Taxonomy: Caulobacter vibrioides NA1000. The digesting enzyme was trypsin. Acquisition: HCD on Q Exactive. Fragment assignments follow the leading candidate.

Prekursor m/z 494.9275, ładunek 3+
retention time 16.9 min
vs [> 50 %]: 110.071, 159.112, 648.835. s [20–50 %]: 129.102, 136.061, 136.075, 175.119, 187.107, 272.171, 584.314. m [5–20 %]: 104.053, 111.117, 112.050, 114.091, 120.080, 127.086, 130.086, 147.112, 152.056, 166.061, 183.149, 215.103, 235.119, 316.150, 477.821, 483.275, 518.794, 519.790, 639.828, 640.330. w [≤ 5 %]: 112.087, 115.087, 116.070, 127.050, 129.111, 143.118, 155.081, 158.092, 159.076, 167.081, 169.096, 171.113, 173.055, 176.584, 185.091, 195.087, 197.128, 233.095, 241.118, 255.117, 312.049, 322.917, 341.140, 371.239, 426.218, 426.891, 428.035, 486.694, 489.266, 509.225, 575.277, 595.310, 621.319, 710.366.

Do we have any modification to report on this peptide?
None.

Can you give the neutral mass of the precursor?
Take the m/z, subtract 1.00728, multiply what remains by 3, and you get 1481.761 Da.

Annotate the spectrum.
m/z 175.119: y1
m/z 371.239: y3
m/z 483.275: y8(2+)
m/z 518.794: y9(2+)
m/z 584.314: y10(2+)
m/z 648.835: y11(2+)
m/z 187.107: b2
m/z 316.150: b3
m/z 158.092: y1-NH3
m/z 639.828: y11-H2O(2+)
m/z 169.096: b2-H2O
m/z 159.112: a2
m/z 197.128: internal VP
m/z 104.053: M immonium
m/z 110.071: H immonium
m/z 112.087: R-NH3 immonium

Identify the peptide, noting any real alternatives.
SVEMAMAHRVPVR (confidence 0.99)